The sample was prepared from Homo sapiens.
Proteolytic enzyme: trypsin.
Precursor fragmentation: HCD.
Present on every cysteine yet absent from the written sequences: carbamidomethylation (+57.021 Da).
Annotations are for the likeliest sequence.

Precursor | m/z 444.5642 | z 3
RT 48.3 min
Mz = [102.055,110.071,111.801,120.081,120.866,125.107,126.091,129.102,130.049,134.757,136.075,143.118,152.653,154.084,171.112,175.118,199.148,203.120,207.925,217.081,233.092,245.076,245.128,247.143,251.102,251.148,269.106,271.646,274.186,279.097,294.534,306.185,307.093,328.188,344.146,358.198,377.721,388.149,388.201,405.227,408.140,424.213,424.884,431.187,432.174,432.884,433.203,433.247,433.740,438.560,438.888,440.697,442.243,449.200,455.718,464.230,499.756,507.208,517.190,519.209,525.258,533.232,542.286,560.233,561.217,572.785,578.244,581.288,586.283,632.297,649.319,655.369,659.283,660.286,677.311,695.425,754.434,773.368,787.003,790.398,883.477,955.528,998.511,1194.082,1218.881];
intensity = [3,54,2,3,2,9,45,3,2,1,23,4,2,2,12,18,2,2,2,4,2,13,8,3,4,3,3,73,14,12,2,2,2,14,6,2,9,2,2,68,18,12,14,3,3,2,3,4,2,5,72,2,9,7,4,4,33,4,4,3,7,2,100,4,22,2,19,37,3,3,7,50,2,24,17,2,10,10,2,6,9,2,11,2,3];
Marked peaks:
y1 +R: 175.118
y2 +V: 274.186
y3 +M: 405.227
y4 +H: 542.286
y4++: 271.646
y5 +L: 655.369
y5++: 328.188
y6 +V: 754.434
y6++: 377.721
y7 +E: 883.477
y7++: 442.243
y8 +D: 998.511
y8++: 499.756
y9++ +Y: 581.288
b1 +(+42.01)-K: 171.112
b3 +YD: 449.200
b4 +E: 578.244
b5 +V: 677.311
b6 +L: 790.398
b7++ +H: 464.230
y3-NH3: 388.201
y4-NH3: 525.258
b3-H2O: 431.187
b3-NH3: 432.174
b4-H2O: 560.233
b4-NH3: 561.217
b5-NH3: 660.286
b6-NH3: 773.368
b7-NH3++: 455.718
a1: 143.118
a5: 649.319
precursor-H2O+++: 438.560
precursor-NH3+++: 438.888
internal DE-CO: 217.081
internal DE: 245.076
internal YD-CO: 251.102
internal LH: 251.148
internal HM: 269.106
internal YD: 279.097
internal DEV: 344.146
internal YDE: 408.140
internal YDEV: 507.208
imm(E): 102.055
imm(H): 110.071
imm(Y): 136.075
Top candidate: (+42.01)-KYDEVLHMVR
Confidence: confident, 99%
PTMs: acetylation on the N-terminus
Molecular formula: C59H94N16O17S
Intensity explained: 83%
Bond coverage: 9 of 9
Source protein: Coatomer subunit alpha (COPA, P53621)
Location: 607-616
Order not shown by the fragments: none